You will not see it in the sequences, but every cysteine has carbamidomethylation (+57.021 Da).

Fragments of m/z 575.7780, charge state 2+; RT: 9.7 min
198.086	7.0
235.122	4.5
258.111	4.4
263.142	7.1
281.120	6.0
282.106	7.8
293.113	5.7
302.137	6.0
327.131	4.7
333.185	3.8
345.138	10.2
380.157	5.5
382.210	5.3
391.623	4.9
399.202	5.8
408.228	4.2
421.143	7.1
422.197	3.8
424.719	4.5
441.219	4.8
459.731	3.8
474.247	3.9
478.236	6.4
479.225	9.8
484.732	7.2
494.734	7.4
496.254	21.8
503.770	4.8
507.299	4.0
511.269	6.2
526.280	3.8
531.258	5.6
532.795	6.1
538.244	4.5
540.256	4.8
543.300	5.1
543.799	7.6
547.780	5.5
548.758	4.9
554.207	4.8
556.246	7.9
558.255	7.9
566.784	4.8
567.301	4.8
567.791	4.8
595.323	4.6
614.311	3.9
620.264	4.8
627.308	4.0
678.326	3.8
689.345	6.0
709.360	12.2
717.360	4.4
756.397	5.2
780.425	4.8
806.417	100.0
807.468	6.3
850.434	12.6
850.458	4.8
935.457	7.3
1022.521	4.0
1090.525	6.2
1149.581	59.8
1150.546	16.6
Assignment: AGSEPNVPHDK
Posterior probability: 0.99
Modified residues: none | Calculated monoisotopic mass: 1149.5415 Da | Precursor mass error: -0.0 ppm | Matched intensity: 41% | Cleavages seen: 7 of 10 | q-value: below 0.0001 | Protein's organism: Brucella abortus | Residues whose order the peaks leave open: G2-S3, H9-K11
Labelled peaks:
y7: 806.417
y4: 496.254
parent: 1150.546
y6: 709.360
b4: 345.138
y4-NH3: 479.225
b6: 556.246
y8: 935.457
b3-H2O: 198.086
y4-H2O: 478.236
y3: 399.202
y10-H2O²⁺: 531.258
y10²⁺: 540.256
b4-H2O: 327.131
y5: 595.323

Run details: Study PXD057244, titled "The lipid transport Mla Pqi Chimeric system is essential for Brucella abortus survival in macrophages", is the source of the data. The analysed material came from Brucella abortus. Sample conditions: material: cell lysate; extract: Strep-tag affinity pull-down of MpcA (MagStrep XT beads). Protein cleavage by trypsin. Measured on timsTOF Pro.